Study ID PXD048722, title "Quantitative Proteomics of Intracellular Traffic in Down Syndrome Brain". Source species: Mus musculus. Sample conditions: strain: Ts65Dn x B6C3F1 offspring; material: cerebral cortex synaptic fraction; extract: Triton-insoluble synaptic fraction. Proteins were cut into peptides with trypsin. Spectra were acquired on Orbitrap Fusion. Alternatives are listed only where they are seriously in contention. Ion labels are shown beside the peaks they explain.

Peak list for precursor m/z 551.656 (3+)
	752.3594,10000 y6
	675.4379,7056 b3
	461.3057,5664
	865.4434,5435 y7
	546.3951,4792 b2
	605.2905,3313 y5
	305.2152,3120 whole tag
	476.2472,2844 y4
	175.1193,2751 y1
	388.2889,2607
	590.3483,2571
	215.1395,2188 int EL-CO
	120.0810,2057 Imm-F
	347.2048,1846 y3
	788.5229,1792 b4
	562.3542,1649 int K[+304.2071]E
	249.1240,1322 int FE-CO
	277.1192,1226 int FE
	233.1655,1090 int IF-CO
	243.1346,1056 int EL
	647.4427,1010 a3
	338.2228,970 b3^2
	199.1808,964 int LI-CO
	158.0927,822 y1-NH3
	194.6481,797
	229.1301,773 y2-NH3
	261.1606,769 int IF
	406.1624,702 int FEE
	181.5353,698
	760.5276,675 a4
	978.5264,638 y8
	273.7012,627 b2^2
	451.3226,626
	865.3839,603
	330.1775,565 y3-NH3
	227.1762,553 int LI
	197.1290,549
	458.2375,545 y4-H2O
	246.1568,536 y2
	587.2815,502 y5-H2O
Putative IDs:
  LK[+304.2071]ELIFEETAR	99%
PTMs: a TMTpro tag on K2 | Elemental formula: C69[13C]7H126N16[15N]2O22 | Theoretical neutral mass: 1651.9470 Da | Matched intensity: 82% | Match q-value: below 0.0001 | Source protein: Mitogen-activated protein kinase 1 (Mapk1, P63085) | Residues: 341-351 | Protein's organism: Mus musculus | Order not fixed by the main ion series: L1-K2